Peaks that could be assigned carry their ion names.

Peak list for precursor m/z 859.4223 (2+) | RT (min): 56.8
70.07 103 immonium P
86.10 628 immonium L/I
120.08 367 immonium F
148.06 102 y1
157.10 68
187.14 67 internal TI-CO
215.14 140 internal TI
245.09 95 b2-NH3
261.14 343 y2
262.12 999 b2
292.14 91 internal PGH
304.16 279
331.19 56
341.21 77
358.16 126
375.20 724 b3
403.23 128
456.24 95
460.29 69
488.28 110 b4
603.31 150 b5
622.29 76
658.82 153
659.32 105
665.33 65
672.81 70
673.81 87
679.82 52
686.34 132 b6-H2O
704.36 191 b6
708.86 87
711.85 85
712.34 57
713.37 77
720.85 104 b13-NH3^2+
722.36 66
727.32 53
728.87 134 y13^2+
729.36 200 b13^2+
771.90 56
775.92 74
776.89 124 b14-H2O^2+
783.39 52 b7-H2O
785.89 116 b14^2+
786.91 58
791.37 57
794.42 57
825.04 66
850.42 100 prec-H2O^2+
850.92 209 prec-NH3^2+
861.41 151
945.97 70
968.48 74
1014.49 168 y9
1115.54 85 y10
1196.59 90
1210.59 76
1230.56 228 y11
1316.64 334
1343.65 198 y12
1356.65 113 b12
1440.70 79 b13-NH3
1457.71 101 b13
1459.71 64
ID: FNIIDTPGHVDFTIE
Confidence: firm
Lower-ranked matches: none in contention
Modifications: none; Chemical formula: C79H116N18O25; Theoretical neutral mass: 1716.8359 Da; Precursor mass error: -3.4 ppm; Share of listed intensity explained: 66%; Bonds covered: 8 of 14; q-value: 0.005; Species: Methylotuvimicrobium alcaliphilum; Termini: one end was not made by the enzyme; Residues the ladder does not order: F1-N2, P7-F12

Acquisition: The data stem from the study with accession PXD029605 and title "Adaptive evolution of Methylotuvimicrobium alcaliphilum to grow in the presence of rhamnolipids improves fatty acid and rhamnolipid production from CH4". organism=Methylotuvimicrobium alcaliphilum 20Z. Recorded for this sample: material: cells; medium: Pi medium with methane. The digestion used trypsin. The data come from 6550 iFunnel Q-TOF LC/MS.